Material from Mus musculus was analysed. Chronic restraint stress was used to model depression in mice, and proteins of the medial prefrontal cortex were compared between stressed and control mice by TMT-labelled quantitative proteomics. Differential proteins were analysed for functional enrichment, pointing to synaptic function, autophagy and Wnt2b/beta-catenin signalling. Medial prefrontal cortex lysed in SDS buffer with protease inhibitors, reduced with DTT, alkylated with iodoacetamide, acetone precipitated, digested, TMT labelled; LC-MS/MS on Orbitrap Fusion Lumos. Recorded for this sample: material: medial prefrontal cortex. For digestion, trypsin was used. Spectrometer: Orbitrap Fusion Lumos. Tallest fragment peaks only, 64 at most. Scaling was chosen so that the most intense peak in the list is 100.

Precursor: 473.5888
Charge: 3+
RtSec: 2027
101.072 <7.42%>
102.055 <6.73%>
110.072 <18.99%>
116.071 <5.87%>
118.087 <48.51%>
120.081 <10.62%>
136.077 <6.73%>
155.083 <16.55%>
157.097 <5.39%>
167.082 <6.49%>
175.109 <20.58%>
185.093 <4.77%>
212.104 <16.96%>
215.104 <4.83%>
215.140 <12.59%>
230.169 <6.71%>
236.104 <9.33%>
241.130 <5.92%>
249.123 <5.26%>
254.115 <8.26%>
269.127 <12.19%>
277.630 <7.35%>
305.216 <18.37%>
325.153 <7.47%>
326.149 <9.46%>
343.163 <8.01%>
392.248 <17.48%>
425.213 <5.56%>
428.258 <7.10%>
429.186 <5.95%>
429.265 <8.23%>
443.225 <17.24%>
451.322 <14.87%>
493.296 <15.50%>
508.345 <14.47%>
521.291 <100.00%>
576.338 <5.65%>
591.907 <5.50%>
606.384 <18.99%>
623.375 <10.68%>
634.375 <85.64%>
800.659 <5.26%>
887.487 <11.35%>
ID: [TMTpro]-SELPSSAPGGGGV, probability 0.99
Formula: C54[13C]7H100N14[15N]2O22
Calculated mass: 1417.7374 Da
Precursor mass error: +5.1 ppm
Matched intensity: 69%
Backbone bonds with an ion: 6 of 12
From protein: FXYD domain-containing ion transport regulator 7 (Fxyd7, P59648)
Annotation: b2 (521.291); b3 (634.375); y1 (118.087); y2 (175.109); a3 (606.384); whole tag (305.216); b1 (392.248); y6 (443.225); PGG internal (212.104); PG internal (155.083); a2 (493.296); PGGG internal (269.127); b6-H2O (887.487); PGGGG internal (326.149); PSSA internal (343.163); immonium E (102.055); PS-H2O internal (167.082); y2-H2O (157.097); PS internal (185.093)